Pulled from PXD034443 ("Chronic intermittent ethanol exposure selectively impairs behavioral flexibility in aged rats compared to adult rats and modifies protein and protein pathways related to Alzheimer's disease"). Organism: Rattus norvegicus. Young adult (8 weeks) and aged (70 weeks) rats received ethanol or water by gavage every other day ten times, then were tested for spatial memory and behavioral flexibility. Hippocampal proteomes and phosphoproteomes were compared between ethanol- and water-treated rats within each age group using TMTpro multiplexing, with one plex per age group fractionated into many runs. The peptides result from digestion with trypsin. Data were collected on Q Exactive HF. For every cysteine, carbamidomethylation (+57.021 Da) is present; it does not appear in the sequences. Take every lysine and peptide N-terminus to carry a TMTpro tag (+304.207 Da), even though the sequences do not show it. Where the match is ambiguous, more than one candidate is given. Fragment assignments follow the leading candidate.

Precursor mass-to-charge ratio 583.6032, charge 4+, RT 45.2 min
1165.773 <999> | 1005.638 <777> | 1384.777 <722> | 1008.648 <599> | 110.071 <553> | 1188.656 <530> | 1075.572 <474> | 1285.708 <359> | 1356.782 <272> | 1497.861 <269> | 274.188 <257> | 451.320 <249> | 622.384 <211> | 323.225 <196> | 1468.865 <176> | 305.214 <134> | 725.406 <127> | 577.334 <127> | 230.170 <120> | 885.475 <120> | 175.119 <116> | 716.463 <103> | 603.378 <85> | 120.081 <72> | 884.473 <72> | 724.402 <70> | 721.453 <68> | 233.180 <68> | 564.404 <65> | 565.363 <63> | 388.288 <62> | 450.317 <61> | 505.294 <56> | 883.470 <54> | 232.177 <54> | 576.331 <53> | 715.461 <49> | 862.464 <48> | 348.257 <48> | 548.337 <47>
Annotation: b10 at 1384.78, imm H at 110.07, b8 at 1188.66, b7 at 1075.57, b9 at 1285.71, a10 at 1356.78, b11 at 1497.86, y1 at 451.32, y3 at 622.38, tag ion at 305.21, y4 at 721.45, y2 at 565.36, a1 at 348.26, y2-NH3 at 548.34
Hits:
#1 AGRPHHDLPVILVGNK [confident]
Formula: C93[13C]14H177N27[15N]4O26
Mass error: +0.2 ppm
Explained intensity: 47%
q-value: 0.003
Protein: GTP-binding protein REM 2 (Rem2, Q9WTY2)
Position in protein: 216-231
Species: Rattus norvegicus
Precursor neutral mass: 2330.384 Da
Residues the ladder does not order: A1-D7